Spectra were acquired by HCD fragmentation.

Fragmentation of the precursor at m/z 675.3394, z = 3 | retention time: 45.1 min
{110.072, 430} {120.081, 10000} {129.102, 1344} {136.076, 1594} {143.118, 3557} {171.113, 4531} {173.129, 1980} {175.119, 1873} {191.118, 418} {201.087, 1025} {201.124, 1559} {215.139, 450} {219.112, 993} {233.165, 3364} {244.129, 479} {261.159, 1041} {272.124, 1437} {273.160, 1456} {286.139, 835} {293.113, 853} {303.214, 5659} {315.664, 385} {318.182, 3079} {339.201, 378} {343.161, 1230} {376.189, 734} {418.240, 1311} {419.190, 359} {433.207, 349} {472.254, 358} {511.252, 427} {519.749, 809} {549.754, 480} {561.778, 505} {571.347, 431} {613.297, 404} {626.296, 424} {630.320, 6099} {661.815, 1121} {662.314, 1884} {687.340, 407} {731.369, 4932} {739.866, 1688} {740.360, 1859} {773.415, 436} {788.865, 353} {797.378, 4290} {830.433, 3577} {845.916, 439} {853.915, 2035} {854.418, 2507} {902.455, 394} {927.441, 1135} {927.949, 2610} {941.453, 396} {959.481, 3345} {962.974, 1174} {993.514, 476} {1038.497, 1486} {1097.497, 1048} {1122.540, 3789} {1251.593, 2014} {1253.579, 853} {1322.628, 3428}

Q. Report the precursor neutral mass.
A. From (m/z − 1.00728) × 3 we get 2022.996 Da.

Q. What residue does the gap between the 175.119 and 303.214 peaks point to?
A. The distance between the peaks is 128.095, which fits the residue mass of lysine (K), 128.095.

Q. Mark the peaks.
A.
175.119 y1 +R
303.214 y2 +K
418.240 y3 +D
630.320 y5 +PD
315.664 y5²⁺
731.369 y6 +T
830.433 y7 +V
959.481 y8 +E
1122.540 y9 +Y
561.778 y9²⁺
1251.593 y10 +E
626.296 y10²⁺
1322.628 y11 +A
661.815 y11²⁺
739.866 y13²⁺ +GV
797.378 y14²⁺ +D
853.915 y15²⁺ +L
927.441 y16²⁺ +F
962.974 y17²⁺ +A
171.113 b2 +VA
318.182 b3 +F
773.415 b8
902.455 b9 +E
613.297 y5-NH3
788.865 y14-NH3²⁺
143.118 a2
173.129 int. VT-CO
191.118 int. AF-CO
201.087 int. AE
201.124 int. VT
219.112 int. AF
233.165 int. FL-CO
244.129 int. DK
261.159 int. FL
272.124 int. DGV
286.139 int. LDG
293.113 int. EY
343.161 int. DGVA
376.189 int. FLD
433.207 int. FLDG
120.081 Imm-F
136.076 Imm-Y
854.418 y15²⁺ 13C

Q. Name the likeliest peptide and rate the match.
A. VAFLDGVAEYEVTPDDKR
Estimated confidence: 0.99
Other possibilities: none found

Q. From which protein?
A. G protein-coupled receptor kinase 6 (GRK6, P43250), residues 81 to 98.

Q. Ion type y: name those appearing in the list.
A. y1, y2, y3, y5, y6, y7, y8, y9, y10, y11, y13, y14, y15, y16 and y17.

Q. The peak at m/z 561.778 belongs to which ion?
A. Ion y9²⁺ is the peak at m/z 561.778: the last 9 residues (YEVTPDDKR), charge 2+.